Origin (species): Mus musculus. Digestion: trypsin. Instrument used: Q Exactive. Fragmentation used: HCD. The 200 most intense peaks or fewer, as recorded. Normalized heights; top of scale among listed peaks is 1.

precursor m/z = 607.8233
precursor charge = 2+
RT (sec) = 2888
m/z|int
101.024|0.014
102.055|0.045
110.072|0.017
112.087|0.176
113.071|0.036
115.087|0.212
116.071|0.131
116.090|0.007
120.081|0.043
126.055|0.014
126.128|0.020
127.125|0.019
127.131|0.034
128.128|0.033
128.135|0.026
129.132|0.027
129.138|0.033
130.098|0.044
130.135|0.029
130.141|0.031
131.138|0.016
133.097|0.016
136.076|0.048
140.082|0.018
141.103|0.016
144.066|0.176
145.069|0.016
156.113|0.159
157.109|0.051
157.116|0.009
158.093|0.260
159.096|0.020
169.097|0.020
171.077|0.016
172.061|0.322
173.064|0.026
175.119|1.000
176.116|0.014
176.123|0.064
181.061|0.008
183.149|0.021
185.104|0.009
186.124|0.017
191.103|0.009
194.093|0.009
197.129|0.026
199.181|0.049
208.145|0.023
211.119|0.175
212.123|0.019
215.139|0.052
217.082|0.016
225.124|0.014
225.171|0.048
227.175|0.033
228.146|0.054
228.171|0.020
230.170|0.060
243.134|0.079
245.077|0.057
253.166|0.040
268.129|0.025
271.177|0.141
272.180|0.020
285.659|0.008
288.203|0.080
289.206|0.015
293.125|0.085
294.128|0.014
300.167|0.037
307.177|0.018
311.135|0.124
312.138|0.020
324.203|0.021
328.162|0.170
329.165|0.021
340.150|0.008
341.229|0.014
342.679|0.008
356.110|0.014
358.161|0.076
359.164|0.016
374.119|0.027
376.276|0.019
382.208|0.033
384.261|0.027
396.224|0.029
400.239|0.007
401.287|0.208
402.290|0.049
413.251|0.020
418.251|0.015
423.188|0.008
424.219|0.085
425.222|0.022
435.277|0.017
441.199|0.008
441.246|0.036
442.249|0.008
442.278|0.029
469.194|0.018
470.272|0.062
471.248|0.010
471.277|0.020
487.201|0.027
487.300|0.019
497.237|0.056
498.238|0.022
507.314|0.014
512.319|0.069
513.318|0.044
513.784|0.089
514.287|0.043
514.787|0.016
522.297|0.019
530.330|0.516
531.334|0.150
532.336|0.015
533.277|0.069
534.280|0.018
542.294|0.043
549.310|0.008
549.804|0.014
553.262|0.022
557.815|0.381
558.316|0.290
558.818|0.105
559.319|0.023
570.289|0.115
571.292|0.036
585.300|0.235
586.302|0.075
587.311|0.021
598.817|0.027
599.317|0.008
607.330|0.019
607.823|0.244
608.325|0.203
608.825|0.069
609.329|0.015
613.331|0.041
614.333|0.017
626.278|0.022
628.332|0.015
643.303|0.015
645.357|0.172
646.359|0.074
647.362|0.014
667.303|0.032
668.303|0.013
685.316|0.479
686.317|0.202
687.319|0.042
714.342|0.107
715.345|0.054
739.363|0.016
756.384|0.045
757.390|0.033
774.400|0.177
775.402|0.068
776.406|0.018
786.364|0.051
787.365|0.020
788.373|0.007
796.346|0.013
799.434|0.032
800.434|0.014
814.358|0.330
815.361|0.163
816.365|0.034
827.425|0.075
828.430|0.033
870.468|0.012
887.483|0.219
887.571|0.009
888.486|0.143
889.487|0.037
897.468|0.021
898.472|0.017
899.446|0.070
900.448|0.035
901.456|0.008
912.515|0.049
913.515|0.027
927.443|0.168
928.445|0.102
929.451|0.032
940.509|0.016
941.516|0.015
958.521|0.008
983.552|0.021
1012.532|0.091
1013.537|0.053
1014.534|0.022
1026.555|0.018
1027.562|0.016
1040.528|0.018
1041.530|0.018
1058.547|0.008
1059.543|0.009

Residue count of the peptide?
Number of residues: 10.

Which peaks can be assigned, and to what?
y1 +R at 175.12, y2 +L at 288.20, y4 +AQ at 487.30, b3 +[Acetyl]-SVE at 358.16, b4 +E at 487.20, b8 at 927.44, b9 +L at 1040.53, y1-H2O at 157.11, y1-NH3 at 158.09, y2-NH3 at 271.18, y4-NH3 at 470.27, b3-H2O at 340.15, b4-H2O at 469.19, a1 at 102.06, a8 at 899.45, a9 at 1012.53, prec-H2O²⁺ at 598.82, prec²⁺ at 607.82, int. QLAQ at 441.25, Imm-R-NH3 at 112.09, tag reporter at 126.13, tag reporter at 127.13, tag reporter at 127.13, tag reporter at 128.13, tag reporter at 128.14, tag reporter at 129.13, tag reporter at 129.14, tag reporter at 130.14, tag reporter at 130.14, tag reporter at 131.14, y1-NH3+i at 159.10, y1+i at 176.12, y2-NH3+i at 272.18, y2+i at 289.21, b3+i at 359.16, int. QLAQ+i at 442.25, y4-NH3+i at 471.28, prec-H2O²⁺+i at 599.32, prec²⁺+i at 608.33, prec²⁺+2i at 608.83, prec²⁺+3i at 609.33, a8+i at 900.45, a8+2i at 901.46, b8+i at 928.45, b8+2i at 929.45, a9+i at 1013.54, a9+2i at 1014.53, b9+i at 1041.53

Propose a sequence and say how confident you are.
[Acetyl]-SVEEQLAQLR
Certainty: fairly confident

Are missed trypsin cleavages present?
Missed sites: 0.

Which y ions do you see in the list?
y1, y2 and y4.

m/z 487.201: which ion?
m/z 487.201: b4, the first 4 residues (SVEE), charge 1+.